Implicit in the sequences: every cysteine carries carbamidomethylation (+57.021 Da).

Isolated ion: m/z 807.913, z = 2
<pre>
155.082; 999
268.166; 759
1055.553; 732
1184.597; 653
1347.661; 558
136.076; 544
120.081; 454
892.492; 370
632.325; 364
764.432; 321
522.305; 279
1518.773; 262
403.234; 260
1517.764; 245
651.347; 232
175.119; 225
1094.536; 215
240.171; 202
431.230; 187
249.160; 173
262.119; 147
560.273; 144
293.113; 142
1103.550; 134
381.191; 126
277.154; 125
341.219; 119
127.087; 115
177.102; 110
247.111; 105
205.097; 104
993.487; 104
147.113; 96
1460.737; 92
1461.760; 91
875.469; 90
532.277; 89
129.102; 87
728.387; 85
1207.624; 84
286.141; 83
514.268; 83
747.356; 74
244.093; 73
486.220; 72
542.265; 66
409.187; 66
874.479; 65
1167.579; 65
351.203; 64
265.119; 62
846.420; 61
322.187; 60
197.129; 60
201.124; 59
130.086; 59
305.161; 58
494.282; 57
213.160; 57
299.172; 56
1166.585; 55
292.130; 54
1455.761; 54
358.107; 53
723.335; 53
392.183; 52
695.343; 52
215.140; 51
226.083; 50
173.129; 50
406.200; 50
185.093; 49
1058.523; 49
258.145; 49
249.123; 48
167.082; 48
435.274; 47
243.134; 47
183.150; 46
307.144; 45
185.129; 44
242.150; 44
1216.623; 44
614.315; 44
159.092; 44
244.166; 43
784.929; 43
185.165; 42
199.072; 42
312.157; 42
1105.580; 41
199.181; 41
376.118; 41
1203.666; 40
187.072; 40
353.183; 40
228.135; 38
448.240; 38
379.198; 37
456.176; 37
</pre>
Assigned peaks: 120.081: imm(F) | 127.087: a2 | 136.076: imm(Y) | 155.082: b2 | 173.129: internal SL-28 | 175.119: y1 | 201.124: internal SL | 215.140: internal LE-28 | 240.171: a3 | 242.150: internal QL | 243.134: internal LE | 249.160: internal LY-28 | 265.119: internal YE-28 | 268.166: b3 | 277.154: internal LY | 292.130: internal YQ | 293.113: internal YE | 305.161: y2-17 | 322.187: y2 | 403.234: a4 | 406.200: internal LYE | 431.230: b4 | 435.274: y3 | 456.176: internal YEY | 522.305: y4 | 532.277: a5 | 542.265: b5-18 | 560.273: b5 | 651.347: y5 | 695.343: a6 | 723.335: b6 | 764.432: y6 | 874.479: y7-18 | 875.469: y7-17 | 892.492: y7 | 1055.553: y8 | 1166.585: y9-18 | 1167.579: y9-17 | 1184.597: y9 | 1347.661: y10 | 1460.737: y11 | 1517.764: y12 | 1518.773: y12 isotope
Putative IDs: {"PGLYEYQLESLFR": "confident"}
Monoisotopic mass: 1613.8090 Da
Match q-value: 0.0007
Observed mass: 1613.811 Da

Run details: The proteins underwent trypsin digestion. Fragmented using HCD.